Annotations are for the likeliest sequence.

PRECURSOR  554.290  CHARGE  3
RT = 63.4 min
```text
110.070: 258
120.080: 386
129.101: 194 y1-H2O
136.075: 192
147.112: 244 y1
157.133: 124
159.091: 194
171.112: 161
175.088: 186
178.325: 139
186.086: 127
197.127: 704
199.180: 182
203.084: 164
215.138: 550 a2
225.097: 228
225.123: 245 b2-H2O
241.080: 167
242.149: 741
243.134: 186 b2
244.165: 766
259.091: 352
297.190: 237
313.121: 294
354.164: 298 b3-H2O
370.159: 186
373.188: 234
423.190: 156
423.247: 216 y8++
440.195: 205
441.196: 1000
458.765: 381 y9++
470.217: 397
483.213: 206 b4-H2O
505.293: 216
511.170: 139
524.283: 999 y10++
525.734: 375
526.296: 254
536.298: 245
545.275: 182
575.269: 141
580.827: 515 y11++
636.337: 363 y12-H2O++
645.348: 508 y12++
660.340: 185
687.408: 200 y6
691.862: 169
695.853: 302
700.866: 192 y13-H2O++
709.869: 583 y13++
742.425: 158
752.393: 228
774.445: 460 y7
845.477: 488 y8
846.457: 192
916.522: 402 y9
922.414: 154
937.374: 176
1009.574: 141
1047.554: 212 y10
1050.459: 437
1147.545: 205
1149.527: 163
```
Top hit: ELEEIMAASGDVIRK
Assignment confidence: almost certain, 99%
Other possibilities: none
Formula: C70H121N19O25S
Monoisotopic mass: 1659.8502 Da
Cleavages seen: 9 of 14
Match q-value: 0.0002
Order not shown by the fragments: E1-L2, G10-R14

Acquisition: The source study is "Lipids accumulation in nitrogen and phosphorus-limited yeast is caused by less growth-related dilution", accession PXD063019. The study covers Yarrowia lipolytica and Rhodotorula toruloides. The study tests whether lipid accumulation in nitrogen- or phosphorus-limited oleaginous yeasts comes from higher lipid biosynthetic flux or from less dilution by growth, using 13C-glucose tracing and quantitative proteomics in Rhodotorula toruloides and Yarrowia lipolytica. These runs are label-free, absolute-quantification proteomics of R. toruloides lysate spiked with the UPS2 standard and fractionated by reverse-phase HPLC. Experimental condition: strain: IFO0880; material: cells; method: label-free data-dependent acquisition, Orbitrap Fusion Lumos. Protease: trypsin. MS/MS fragmentation: HCD.